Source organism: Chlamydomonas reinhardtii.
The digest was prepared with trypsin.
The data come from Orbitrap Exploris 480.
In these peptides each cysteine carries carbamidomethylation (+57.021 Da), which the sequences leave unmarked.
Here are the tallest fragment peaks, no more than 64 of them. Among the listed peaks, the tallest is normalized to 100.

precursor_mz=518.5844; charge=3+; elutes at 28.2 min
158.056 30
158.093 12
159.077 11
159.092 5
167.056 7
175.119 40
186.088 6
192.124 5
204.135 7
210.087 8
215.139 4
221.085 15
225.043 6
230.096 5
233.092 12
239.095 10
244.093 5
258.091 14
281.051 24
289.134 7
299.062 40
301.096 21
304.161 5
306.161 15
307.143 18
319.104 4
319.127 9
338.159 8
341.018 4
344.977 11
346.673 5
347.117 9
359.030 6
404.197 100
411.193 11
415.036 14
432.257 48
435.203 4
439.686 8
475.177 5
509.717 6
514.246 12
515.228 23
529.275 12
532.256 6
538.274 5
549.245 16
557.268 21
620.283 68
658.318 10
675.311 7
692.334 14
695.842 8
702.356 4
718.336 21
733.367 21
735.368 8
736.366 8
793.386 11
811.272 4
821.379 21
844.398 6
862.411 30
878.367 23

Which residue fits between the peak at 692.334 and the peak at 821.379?
The interval measures 129.045 and matches glutamate (E), residue mass 129.043.

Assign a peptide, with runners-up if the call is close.
KERYDEIANEMR [0.99]

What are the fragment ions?
158.093: y1-NH3
175.119: y1
289.134: y2-NH3
306.161: y2
338.159: b5-NH3^2+
346.673: b5^2+
411.193: b6^2+
435.203: y3
549.245: y4
620.283: y5
675.311: b5-NH3
692.334: b5
733.367: y6
793.386: a6
821.379: b6
844.398: y7-H2O
862.411: y7
Probably co-isolated: GTCWQPCK, 2+, precursor 518.72. Ions: b2 159.077, y2 307.143, y3 404.197, y4 532.256, y5 718.336, y6 878.367